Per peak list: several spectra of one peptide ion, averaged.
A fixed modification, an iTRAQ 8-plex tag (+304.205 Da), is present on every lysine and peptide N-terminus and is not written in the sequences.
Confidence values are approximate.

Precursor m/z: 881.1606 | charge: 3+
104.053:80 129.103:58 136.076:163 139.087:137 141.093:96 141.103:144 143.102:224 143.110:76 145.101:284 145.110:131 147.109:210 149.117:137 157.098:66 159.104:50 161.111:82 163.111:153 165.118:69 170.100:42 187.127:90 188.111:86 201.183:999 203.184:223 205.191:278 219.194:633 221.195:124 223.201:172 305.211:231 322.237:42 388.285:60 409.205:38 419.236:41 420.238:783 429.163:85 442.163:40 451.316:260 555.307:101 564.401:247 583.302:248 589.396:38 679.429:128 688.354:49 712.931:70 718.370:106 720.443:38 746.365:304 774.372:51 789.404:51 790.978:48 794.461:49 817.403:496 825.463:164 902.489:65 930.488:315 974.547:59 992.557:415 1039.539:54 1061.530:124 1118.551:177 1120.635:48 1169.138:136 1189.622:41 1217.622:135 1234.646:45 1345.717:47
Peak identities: M immonium (104.05), GV-CO internal (129.10), Y immonium (136.08), GV internal (157.10), cleaved tag (305.21), b(1) (420.24), PTDD internal (429.16), y(1) (451.32), a(2) (555.31), y(2) (564.40), b(2) (583.30), GVK internal (589.40), y(3) (679.43), y(7)++ (712.93), a(3) (718.37), MGVK internal (720.44), b(3) (746.37), a(4) (789.40), y(9)++ (790.98), y(4) (794.46), b(4) (817.40), b(9)++ (825.46), a(5) (902.49), b(5) (930.49), y(6)-H2O (974.55), y(6) (992.56), b(13)++ (1039.54), b(6) (1061.53), b(7) (1118.55), a(8) (1189.62), b(8) (1217.62)
Proposed sequence: DYYAIMGVKPTDDLK
ID confidence: 99%
Matched intensity: 51%
Bond coverage: 13 of 14
Order not fixed by the main ion series: P10-T11

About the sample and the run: Derived from Escherichia coli. Frag. method: HCD.